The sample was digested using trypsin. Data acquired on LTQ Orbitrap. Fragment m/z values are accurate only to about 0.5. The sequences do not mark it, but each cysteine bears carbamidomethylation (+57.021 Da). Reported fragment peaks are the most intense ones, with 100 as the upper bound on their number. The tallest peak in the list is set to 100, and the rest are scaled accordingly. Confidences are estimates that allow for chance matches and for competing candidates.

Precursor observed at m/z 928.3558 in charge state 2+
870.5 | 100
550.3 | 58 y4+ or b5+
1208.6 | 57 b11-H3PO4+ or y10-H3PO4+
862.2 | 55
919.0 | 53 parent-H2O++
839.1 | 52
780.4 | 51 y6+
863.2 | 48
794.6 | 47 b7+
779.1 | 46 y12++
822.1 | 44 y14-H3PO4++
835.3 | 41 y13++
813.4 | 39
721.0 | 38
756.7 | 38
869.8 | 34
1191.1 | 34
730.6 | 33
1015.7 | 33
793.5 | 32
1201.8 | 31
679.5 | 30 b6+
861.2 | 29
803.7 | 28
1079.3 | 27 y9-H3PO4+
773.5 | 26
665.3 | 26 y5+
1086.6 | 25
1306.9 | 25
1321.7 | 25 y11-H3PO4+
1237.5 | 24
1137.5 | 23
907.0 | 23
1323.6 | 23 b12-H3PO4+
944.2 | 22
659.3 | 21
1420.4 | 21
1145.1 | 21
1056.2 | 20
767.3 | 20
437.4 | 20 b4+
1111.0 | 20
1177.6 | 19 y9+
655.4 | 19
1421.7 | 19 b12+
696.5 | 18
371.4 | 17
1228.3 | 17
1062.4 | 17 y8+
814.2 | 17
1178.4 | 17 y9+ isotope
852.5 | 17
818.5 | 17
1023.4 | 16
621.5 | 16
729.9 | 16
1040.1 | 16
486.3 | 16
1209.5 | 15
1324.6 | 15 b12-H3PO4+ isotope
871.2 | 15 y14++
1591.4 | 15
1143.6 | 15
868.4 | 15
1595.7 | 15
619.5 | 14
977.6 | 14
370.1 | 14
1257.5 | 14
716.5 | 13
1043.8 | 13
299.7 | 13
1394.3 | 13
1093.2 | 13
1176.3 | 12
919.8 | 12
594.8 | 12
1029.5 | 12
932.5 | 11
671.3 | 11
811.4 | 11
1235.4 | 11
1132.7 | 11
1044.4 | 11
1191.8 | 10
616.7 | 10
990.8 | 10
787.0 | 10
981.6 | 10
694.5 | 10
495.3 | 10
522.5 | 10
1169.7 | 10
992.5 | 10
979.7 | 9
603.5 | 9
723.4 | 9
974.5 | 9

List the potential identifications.
DALHLEDS(+79.97)DDDDRM(+15.99)L
Estimated confidence: 0.99

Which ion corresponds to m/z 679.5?
The ion observed at m/z 679.5 is b6+. It represents the first 6 residues (DALHLE), charge 1+.

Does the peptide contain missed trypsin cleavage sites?
1, on the C-terminal side of R13.